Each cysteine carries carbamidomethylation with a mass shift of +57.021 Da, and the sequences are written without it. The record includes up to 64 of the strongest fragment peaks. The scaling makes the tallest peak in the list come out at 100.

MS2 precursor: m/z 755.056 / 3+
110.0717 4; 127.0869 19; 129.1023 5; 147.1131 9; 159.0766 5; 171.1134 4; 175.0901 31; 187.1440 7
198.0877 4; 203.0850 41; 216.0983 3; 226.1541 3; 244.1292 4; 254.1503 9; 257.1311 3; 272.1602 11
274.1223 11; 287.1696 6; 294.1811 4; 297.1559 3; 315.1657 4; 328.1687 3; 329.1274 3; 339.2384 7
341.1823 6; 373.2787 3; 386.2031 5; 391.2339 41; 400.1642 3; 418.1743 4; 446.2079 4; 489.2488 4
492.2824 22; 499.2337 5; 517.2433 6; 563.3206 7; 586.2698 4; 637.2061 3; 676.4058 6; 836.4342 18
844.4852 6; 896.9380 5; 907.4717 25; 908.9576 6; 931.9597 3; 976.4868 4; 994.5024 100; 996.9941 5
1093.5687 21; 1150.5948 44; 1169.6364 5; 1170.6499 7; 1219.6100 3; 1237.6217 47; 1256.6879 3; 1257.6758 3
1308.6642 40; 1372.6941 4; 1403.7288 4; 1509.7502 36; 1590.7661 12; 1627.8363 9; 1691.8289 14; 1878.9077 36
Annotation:
129.1023	y1-H2O+
147.1131	y1+
171.1134	b2+
187.1440	y3++
254.1503	b3-H2O+
272.1602	b3+
373.2787	y3+
844.4852	y7+
1169.6364	y10+
1170.6499	y10+ isotope
1256.6879	y11+
1403.7288	y12+
1878.9077	y17+
Ranking:
#1 IGTISTTGEM[Oxidation]SPLDAREDLIK: 90%
Mods: oxidation on M10
Explained intensity: 14%
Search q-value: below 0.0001
Residues the ladder does not order: I1-G2, S5-E9, P12-D14, A15-D18
Further peaks fit a co-eluting peptide: AMASGVSACLATPFK/2 at m/z 755.87, with b2+ 203.0850, b3+ 274.1223, y2+ 294.1811, y3+ 391.2339, b5+ 418.1743, y4+ 492.2824, b6+ 517.2433, y5+ 563.3206, y6+ 676.4058, y7+ 836.4342, y8+ 907.4717, y9+ 994.5024, y10+ 1093.5687, y11+ 1150.5948, y12+ 1237.6217, y13+ 1308.6642

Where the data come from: Sampled organism(s): Salmonella enterica subsp. enterica serovar Typhimurium str. 14028S. Conditions of this sample: strain: 14028s (NCTC 12023); genotype: wild type; material: whole cell lysate; treatment: growth temperature 20 °C; medium: LB medium. Peptides were produced with trypsin as the protease. MS used: Q Exactive.